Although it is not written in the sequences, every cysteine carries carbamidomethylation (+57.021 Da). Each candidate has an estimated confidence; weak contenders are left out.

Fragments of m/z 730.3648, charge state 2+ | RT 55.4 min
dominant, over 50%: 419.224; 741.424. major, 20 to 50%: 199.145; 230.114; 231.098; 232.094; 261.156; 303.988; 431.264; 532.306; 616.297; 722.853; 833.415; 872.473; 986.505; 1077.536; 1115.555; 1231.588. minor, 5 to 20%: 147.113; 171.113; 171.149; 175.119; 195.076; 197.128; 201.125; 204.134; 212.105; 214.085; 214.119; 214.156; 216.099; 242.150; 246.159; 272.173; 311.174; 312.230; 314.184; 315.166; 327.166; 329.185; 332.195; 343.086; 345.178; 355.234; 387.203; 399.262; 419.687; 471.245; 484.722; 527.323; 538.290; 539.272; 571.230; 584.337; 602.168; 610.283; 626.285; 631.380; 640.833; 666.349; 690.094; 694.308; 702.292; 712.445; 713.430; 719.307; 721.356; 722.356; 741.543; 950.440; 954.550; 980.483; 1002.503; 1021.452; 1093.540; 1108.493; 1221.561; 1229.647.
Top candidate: SGSLENMPNVGINK (0.99)
Molecular formula: C60H102N18O22S
Precursor error: +0.9 ppm
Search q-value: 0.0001
Organism: Bos taurus
Measured neutral mass: 1458.715 Da
Interpreted peaks: 147.113 y1, 261.156 y2, 431.264 y4, 741.424 y7, 872.473 y8, 986.505 y9, 1115.555 y10, 232.094 b3, 345.178 b4, 719.307 b7, 214.085 b3-H2O, 327.166 b4-H2O, 571.230 b6-NH3, 721.356 precursor-H2O(2+), 311.174 internal PNV

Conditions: Sample species: Bos taurus. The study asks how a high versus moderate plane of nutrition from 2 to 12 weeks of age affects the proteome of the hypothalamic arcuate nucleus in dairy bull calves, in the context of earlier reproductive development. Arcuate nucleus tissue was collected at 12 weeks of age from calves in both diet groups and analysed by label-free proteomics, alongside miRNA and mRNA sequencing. Sample details: material: hypothalamic arcuate nucleus. The enzyme used for digestion was trypsin. Note that the data were acquired on Q Exactive HF with HCD fragmentation.